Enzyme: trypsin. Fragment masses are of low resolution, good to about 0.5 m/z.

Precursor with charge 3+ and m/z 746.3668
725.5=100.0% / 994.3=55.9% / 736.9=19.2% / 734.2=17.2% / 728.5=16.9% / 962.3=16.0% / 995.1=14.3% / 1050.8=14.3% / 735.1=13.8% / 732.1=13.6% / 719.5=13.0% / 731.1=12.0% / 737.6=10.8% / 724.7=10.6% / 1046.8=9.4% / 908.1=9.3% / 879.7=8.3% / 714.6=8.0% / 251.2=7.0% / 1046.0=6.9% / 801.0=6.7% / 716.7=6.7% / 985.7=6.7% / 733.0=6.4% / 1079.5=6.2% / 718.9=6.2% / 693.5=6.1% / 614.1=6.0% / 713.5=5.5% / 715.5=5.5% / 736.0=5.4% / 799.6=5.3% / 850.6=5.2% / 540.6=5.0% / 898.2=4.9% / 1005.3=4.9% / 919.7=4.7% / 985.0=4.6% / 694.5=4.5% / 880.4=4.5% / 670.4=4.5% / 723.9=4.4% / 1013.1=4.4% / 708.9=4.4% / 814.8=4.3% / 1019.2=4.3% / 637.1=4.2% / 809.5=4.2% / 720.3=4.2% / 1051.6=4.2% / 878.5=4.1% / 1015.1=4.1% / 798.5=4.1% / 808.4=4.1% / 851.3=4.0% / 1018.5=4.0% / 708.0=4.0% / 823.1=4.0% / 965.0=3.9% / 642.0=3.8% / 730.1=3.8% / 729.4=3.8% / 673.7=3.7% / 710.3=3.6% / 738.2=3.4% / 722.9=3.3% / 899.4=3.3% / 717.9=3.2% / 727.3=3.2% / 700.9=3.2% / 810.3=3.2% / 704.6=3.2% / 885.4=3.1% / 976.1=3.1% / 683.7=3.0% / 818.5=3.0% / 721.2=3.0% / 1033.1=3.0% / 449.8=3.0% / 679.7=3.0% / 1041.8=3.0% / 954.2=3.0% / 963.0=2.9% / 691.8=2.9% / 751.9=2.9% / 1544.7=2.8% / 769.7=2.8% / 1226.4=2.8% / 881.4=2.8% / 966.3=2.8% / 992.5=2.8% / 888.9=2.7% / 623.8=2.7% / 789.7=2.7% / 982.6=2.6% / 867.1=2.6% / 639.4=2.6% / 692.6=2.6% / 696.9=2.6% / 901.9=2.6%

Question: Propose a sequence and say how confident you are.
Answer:
- HLGDDVNM(ox)LFSLADKTTTDK (prob. 99%)

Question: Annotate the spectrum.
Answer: 251.2 is b2, 670.4 is y12++, 693.5 is y6, 801.0 is y14++, 808.4 is y7, 850.6 is y15++, 879.7 is y8, 880.4 is b8-H2O, 908.1 is y16++, 992.5 is y9, 994.3 is y18++, 1050.8 is y19++, 1079.5 is y10, 1544.7 is b14

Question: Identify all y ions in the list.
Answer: y6, y7, y8, y9, y10, y12, y14, y15, y16, y18 and y19.

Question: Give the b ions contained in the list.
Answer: b2 and b14.